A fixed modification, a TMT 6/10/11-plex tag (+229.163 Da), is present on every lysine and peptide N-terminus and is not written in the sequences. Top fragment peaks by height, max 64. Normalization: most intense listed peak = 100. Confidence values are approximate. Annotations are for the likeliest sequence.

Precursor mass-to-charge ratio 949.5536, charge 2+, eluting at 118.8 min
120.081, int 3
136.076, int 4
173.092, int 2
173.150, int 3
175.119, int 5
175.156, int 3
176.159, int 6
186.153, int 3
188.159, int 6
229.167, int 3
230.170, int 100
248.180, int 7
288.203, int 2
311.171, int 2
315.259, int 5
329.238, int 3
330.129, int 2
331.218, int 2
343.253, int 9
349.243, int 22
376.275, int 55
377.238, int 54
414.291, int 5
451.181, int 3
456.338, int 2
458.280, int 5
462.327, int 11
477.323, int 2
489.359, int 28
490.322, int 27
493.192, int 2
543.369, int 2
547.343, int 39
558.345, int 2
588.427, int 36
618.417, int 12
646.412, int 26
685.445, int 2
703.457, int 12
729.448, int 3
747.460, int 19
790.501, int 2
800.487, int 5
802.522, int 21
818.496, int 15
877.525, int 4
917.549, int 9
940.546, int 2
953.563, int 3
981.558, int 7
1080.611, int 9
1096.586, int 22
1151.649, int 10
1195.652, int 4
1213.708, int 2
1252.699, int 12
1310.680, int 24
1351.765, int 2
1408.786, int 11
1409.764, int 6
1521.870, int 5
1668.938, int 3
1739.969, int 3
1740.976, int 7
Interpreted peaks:
imm F: 120.081
imm Y: 136.076
internal TA: 173.092
whole tag: 230.170
internal DVD: 330.129
a1: 349.243
y1: 376.275
b1: 377.238
internal TAYD: 451.181
a2: 462.327
y2: 489.359
b2: 490.322
internal YDVD: 493.192
b3: 547.343
y3: 588.427
a4: 618.417
b4: 646.412
y4-H2O: 685.445
y4: 703.457
b5-H2O: 729.448
b5: 747.460
a6: 790.501
b6-H2O: 800.487
y5: 802.522
b6: 818.496
y6: 917.549
precursor-H2O++: 940.546
a7: 953.563
b7: 981.558
y7: 1080.611
b8: 1096.586
y8: 1151.649
b9: 1195.652
y9: 1252.699
b10: 1310.680
y10: 1351.765
y11: 1408.786
y12: 1521.870
Assignment: FIGVTAYDVDVLK
Match confidence: very high, 99%
Formula: C84[13C]8H146N16[15N]2O24
Precursor mass error: -2.1 ppm
Cleavages seen: 12 of 12
Measured neutral mass: 1897.093 Da
Residues whose order the peaks leave open: none

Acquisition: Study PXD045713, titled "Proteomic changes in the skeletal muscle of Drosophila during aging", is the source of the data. Biological source: Drosophila melanogaster. The sample: run type: fraction series; strain: w1118; material: thorax (skeletal muscle), male; mixed conditions: age 1 week and 8 weeks; fraction: 6. Enzyme used for proteolysis: trypsin. The instrument in this experiment was Orbitrap Fusion; ions were fragmented by HCD.